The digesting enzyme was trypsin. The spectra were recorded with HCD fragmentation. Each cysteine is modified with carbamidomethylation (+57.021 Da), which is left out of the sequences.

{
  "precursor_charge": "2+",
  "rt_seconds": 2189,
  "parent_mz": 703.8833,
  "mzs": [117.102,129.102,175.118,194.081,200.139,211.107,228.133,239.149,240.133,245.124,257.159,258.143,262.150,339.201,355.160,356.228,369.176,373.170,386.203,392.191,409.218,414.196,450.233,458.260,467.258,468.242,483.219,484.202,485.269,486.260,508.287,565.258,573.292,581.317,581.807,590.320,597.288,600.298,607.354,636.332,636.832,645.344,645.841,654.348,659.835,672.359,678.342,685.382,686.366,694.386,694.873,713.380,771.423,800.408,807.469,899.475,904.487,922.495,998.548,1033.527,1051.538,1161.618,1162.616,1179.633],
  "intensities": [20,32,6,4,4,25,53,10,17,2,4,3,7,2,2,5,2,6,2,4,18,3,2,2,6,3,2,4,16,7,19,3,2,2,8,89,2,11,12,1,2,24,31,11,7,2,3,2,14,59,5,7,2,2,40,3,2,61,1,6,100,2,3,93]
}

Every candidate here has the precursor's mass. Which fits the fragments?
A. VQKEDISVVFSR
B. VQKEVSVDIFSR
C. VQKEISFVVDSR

A
b and y ion matches: 20 for A, 12 for B and 11 for C.

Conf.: firm
Marked peaks: 1051.538 -> y9, 1179.633 -> y10, 590.320 -> y10++, 922.495 -> y8, 694.386 -> y6, 228.133 -> b2, 807.469 -> y7, 645.841 -> y11-NH3++, 211.107 -> b2-NH3, 645.344 -> y11-H2O++, 508.287 -> y4, 409.218 -> y3, 240.133 -> internal-KE-H2O, 485.269 -> b4, 607.354 -> y5, 654.348 -> y11++, 600.298 -> b5, 581.807 -> y10-NH3++, 713.380 -> b6, 262.150 -> y2, 175.118 -> y1, 1033.527 -> y9-H2O, 373.170 -> internal-KED, 467.258 -> b4-H2O, 356.228 -> b3, 694.873 -> p-H2O++, 392.191 -> y3-NH3, 257.159 -> internal-QK, 200.139 -> a2, 1162.616 -> y10-NH3, 468.242 -> b4-NH3, 899.475 -> b8, 258.143 -> internal-KE, 1161.618 -> y10-H2O, 339.201 -> b3-NH3, 581.317 -> y10-H2O++, 386.203 -> internal-QKE, 355.160 -> internal-KED-H2O, 685.382 -> a6, 800.408 -> b7, 904.487 -> y8-H2O, 245.124 -> y2-NH3, 998.548 -> b9